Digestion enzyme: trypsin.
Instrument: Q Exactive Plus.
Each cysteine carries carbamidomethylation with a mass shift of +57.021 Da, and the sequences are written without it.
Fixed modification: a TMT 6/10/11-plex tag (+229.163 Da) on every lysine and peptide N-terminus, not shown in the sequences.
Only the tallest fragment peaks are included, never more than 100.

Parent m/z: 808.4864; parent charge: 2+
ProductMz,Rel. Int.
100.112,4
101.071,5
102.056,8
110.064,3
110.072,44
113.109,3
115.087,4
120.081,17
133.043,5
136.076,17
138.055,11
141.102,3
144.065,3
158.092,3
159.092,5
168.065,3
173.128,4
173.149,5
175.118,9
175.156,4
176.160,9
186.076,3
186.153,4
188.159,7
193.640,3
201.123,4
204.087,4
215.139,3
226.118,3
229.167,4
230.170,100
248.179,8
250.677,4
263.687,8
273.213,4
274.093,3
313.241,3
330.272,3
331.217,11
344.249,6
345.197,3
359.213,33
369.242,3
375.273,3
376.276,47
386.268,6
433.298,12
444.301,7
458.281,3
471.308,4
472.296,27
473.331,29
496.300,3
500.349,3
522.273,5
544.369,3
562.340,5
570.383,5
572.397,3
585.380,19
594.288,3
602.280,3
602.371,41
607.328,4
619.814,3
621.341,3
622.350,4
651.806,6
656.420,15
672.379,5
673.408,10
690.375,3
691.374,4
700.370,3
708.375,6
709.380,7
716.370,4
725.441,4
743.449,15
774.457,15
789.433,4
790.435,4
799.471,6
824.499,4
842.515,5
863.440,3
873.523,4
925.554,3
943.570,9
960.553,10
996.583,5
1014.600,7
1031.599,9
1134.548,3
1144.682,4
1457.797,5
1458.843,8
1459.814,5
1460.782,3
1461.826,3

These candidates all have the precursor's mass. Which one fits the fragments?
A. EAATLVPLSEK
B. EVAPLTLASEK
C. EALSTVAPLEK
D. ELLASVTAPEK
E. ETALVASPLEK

Which one? D, ELLASVTAPEK. b and y ions matched: 2 for A, 3 for B, 2 for C, 16 for D and 4 for E.

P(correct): 99%
Assignments: 376.276 is y1, 602.371 is y3, 673.408 is y4, 774.457 is y5, 873.523 is y6, 960.553 is y7, 1031.599 is y8, 1144.682 is y9, 359.213 is b1, 472.296 is b2, 585.380 is b3, 656.420 is b4, 743.449 is b5, 842.515 is b6, 943.570 is b7, 1014.600 is b8, 725.441 is b5-H2O, 824.499 is b6-H2O, 925.554 is b7-H2O, 996.583 is b8-H2O, 331.217 is a1, 444.301 is a2, 102.056 is Imm-E, 230.170 is tag ion